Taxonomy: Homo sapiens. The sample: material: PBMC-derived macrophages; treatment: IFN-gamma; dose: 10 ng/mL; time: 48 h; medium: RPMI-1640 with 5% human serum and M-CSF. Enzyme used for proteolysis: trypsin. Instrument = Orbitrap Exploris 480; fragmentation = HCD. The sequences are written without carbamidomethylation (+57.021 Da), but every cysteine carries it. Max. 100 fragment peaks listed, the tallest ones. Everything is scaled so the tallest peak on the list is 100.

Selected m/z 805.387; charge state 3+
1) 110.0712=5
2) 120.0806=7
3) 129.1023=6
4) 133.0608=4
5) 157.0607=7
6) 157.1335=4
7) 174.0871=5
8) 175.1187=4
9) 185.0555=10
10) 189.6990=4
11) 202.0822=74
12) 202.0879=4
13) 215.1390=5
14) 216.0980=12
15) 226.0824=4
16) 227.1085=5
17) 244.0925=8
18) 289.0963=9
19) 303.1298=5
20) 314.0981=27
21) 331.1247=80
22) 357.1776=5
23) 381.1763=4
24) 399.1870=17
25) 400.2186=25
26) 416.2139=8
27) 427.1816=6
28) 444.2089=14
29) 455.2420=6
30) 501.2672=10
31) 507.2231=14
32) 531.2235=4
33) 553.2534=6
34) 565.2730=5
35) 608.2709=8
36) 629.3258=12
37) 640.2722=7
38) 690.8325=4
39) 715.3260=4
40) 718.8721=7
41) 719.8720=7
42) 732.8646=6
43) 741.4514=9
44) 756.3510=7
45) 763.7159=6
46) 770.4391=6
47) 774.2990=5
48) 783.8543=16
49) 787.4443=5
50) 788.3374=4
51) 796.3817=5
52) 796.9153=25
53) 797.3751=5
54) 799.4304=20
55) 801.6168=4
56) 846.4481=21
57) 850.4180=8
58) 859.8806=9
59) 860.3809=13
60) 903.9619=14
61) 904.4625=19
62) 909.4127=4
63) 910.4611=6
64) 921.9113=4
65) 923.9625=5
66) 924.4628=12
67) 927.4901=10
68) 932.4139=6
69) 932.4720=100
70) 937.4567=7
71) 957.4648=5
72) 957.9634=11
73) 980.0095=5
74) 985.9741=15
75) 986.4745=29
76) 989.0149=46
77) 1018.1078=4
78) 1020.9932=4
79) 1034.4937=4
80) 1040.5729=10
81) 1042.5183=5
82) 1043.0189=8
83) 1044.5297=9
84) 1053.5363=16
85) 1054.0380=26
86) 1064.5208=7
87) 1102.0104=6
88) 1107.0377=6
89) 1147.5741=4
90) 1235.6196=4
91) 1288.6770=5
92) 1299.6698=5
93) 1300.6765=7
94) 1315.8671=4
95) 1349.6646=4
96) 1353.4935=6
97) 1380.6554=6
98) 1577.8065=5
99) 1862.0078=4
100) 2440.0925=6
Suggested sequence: SNELGDVGVHCVLQGLQTP[Oxidation]SCK
Match confidence: 0.40
Other possibilities: none of these, probability 0.60
Neutral mass: 2413.139 Da
Labelled peaks:
507.22 y4
608.27 y5
1034.49 y9
1147.57 y10
850.42 y15(2+)
957.46 y17(2+)
985.97 y18(2+)
1042.52 y19(2+)
1107.04 y20(2+)
202.08 b2
331.12 b3
444.21 b4
715.33 b7
1380.66 b13
690.83 b13(2+)
129.10 y1-H2O
185.06 b2-NH3
314.10 b3-NH3
427.18 b4-NH3
174.09 a2
303.13 a3
416.21 a4
357.18 internal NEL
400.22 internal GLQT
110.07 H immonium
986.47 y18(2+)+i
1043.02 y19(2+)+i